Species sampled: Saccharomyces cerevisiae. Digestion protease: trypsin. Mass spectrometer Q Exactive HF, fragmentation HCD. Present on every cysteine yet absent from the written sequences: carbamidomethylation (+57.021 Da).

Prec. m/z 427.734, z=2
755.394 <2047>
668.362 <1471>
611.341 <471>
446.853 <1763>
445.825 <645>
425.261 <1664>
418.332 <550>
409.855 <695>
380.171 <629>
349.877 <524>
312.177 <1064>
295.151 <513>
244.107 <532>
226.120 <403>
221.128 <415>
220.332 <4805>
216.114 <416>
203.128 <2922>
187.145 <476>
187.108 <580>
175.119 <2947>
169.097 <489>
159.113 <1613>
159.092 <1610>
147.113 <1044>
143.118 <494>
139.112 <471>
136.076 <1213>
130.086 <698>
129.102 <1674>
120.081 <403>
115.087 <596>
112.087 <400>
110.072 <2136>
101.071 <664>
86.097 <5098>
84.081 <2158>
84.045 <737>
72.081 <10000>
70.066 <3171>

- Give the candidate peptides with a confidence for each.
  - VSGWIHR	99%

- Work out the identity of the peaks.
  72.081 [V immonium], 86.097 [L/I immonium], 110.072 [H immonium], 112.087 [R-NH3 immonium], 159.092 [W immonium], 159.113 [a2], 169.097 [b2-H2O], 175.119 [y1], 187.108 [b2], 216.114 [internal GW-CO], 226.120 [b3-H2O], 244.107 [internal GW], 295.151 [y2-NH3], 312.177 [y2], 425.261 [y3], 611.341 [y4], 668.362 [y5], 755.394 [y6]